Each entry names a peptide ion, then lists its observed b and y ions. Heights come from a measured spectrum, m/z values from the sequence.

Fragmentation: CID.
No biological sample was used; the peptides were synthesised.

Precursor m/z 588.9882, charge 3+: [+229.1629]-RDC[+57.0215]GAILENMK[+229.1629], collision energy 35
{193.639, 1} b1 2+
{251.153, 8} b2 2+
{311.183, 3} y3 2+
{331.168, 4} b3 2+
{359.679, 9} b4 2+
{375.704, 3} y4 2+
{376.276, 63} y1
{386.271, 4} b1
{395.197, 22} b5 2+
{432.247, 4} y5 2+
{451.739, 45} b6 2+
{488.789, 5} y6 2+
{501.298, 8} b2
{507.316, 32} y2
{508.281, 73} b7 2+
{524.307, 4} y7 2+
{552.818, 8} y8 2+
{572.803, 100} b8 2+
{621.359, 66} y3
{629.824, 63} b9 2+
{690.347, 2} y10 2+
{695.344, 25} b10 2+
{718.350, 3} b4
{750.402, 47} y4
{789.388, 10} b5
{863.486, 16} y5
{902.472, 20} b6
{976.570, 2} y6
{1015.556, 8} b7
{1047.607, 2} y7
{1144.598, 3} b8
{1264.659, 5} y9

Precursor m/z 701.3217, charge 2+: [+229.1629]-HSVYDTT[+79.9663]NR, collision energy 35
{289.162, 22} y2
{343.629, 1} y5 2+
{367.229, 6} b1
{416.214, 1} b5 2+
{454.261, 5} b2
{470.176, 2} y3
{474.695, 12} y7 2+
{518.211, 1} y8 2+
{553.330, 8} b3
{571.224, 20} y4
{614.266, 4} b8 2+
{686.250, 14} y5
{716.393, 7} b4
{831.420, 100} b5
{849.314, 6} y6
{932.468, 3} b6
{948.382, 1} y7
{1035.414, 7} y8
{1113.482, 1} b7
{1227.524, 6} b8

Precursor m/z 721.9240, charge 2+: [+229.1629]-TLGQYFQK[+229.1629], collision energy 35
{331.218, 57} b1
{376.276, 79} y1
{444.302, 44} b2
{471.766, 3} y5 2+
{500.277, 4} y6 2+
{501.323, 29} b3
{504.334, 47} y2
{556.819, 3} y7 2+
{629.382, 66} b4
{651.403, 77} y3
{792.445, 56} b5
{814.466, 71} y4
{939.514, 39} b6
{942.525, 27} y5
{999.546, 100} y6
{1067.572, 61} b7
{1112.630, 59} y7

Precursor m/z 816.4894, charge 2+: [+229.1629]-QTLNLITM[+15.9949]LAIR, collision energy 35
{358.229, 100} b1
{686.403, 100} b4
{799.488, 100} b5
{912.572, 100} b6
{1274.750, 100} y11

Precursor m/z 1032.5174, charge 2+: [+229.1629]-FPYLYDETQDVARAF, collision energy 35
{377.239, 23} b1
{393.224, 3} y3
{464.262, 4} y4
{474.291, 2} b2
{563.330, 39} y5
{637.355, 14} b3
{657.802, 4} y11 2+
{678.357, 15} y6
{714.344, 15} y12 2+
{750.439, 19} b4
{806.416, 7} y7
{844.402, 12} y14 2+
{907.463, 26} y8
{913.502, 20} b5
{914.459, 26} b13 2+
{949.978, 100} b14 2+
{1036.506, 11} y9
{1151.533, 14} y10
{1157.572, 13} b7
{1258.619, 6} b8
{1314.596, 22} y11
{1386.678, 5} b9
{1427.680, 11} y12
{1501.705, 30} b10
{1590.743, 4} y13
{1600.773, 4} b11
{1671.810, 4} b12
{1687.796, 73} y14

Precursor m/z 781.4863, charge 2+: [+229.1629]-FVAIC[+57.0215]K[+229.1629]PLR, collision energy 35
{288.203, 2} y2
{371.760, 2} y4 2+
{377.239, 64} b1
{385.256, 22} y3
{451.776, 2} y5 2+
{476.307, 62} b2
{508.318, 4} y6 2+
{543.836, 7} y7 2+
{547.344, 56} b3
{589.362, 20} b6 2+
{593.371, 22} y8 2+
{637.888, 7} b7 2+
{660.428, 40} b4
{694.430, 51} b8 2+
{742.514, 22} y4
{820.459, 13} b5
{902.544, 67} y5
{1015.628, 53} y6
{1086.666, 100} y7
{1177.717, 24} b6
{1185.734, 84} y8
{1274.770, 2} b7
{1387.854, 38} b8

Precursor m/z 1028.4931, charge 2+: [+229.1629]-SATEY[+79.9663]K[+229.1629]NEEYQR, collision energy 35
{303.178, 3} y2
{317.202, 10} b1
{388.239, 11} b2
{466.241, 60} y3
{489.287, 11} b3
{595.283, 45} y4
{598.317, 1} y7 2+
{618.330, 34} b4
{719.832, 7} y8 2+
{724.326, 20} y5
{731.355, 6} b8 2+
{784.353, 4} y9 2+
{795.876, 3} b9 2+
{834.877, 14} y10 2+
{838.369, 30} y6
{861.359, 24} b5
{870.396, 33} y11 2+
{877.408, 12} b10 2+
{941.437, 100} b11 2+
{1195.627, 15} y7
{1218.617, 12} b6
{1332.660, 18} b7
{1438.656, 25} y8
{1461.703, 32} b8
{1567.699, 5} y9
{1590.745, 33} b9
{1668.747, 11} y10
{1739.784, 5} y11
{1753.809, 14} b10
{1881.867, 22} b11

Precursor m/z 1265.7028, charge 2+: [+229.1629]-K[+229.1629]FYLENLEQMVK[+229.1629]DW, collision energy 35
{587.428, 7} b1
{677.382, 5} y3
{734.497, 3} b2
{748.432, 1} b8 2+
{776.450, 3} y4
{812.461, 3} b9 2+
{877.981, 1} b10 2+
{897.560, 4} b3
{898.958, 3} y12 2+
{907.491, 3} y5
{927.515, 2} b11 2+
{1010.644, 4} b4
{1035.549, 3} y6
{1106.144, 14} b12 2+
{1139.687, 6} b5
{1164.592, 100} y7
{1366.813, 3} b7
{1391.719, 3} y9
{1495.856, 3} b8
{1520.762, 1} y10
{1623.915, 2} b9
{1754.955, 2} b10
{1796.909, 1} y12
{1854.024, 2} b11

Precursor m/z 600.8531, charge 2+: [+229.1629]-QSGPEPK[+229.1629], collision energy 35
{358.229, 28} b1
{376.276, 8} y1
{445.261, 23} b2
{473.328, 100} y2
{502.282, 21} b3
{699.424, 20} y4
{728.378, 69} b5
{756.445, 22} y5
{825.430, 5} b6
{843.477, 46} y6